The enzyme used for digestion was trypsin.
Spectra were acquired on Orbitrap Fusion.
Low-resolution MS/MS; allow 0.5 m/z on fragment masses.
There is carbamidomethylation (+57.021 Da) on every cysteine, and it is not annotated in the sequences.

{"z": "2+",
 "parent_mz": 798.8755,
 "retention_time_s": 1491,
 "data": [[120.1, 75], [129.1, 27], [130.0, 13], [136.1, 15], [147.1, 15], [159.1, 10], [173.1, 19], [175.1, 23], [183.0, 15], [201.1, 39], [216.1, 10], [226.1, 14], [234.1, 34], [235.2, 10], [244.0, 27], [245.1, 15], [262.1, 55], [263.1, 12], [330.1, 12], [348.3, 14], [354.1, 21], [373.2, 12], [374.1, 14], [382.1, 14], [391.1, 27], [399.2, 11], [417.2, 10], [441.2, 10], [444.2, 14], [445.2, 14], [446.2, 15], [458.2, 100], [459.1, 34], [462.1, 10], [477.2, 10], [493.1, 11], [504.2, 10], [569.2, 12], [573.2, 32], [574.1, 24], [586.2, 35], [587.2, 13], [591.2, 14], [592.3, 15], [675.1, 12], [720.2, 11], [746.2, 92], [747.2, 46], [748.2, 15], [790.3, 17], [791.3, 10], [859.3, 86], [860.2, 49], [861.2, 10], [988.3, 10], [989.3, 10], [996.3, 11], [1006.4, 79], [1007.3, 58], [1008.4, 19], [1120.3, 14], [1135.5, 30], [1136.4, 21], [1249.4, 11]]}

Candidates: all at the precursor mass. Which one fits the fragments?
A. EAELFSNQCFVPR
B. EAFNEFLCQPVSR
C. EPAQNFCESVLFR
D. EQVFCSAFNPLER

Choice B (EAFNEFLCQPVSR). Matching the b and y ions to the spectrum gives 6 for A, 15 for B, 2 for C and 3 for D.

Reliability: almost certain
Annotated peaks: imm F = 120.1, a2 = 173.1, y1 = 175.1, b2-H2O = 183.0, b2 = 201.1, y2-H2O = 244.0, y2 = 262.1, b3-H2O = 330.1, b3 = 348.3, y4-NH3 = 441.2, b4-H2O = 444.2, y4 = 458.2, y4 13C = 459.1, b4 = 462.1, y5-NH3 = 569.2, b5-H2O = 573.2, y5 = 586.2, y5 13C = 587.2, b5 = 591.2, b6-H2O = 720.2, y6 = 746.2, y6 13C = 747.2, y7 = 859.3, y7 13C = 860.2, y8-H2O = 988.3, y8 = 1006.4, y8 13C = 1007.3, y9 = 1135.5, y9 13C = 1136.4, y10 = 1249.4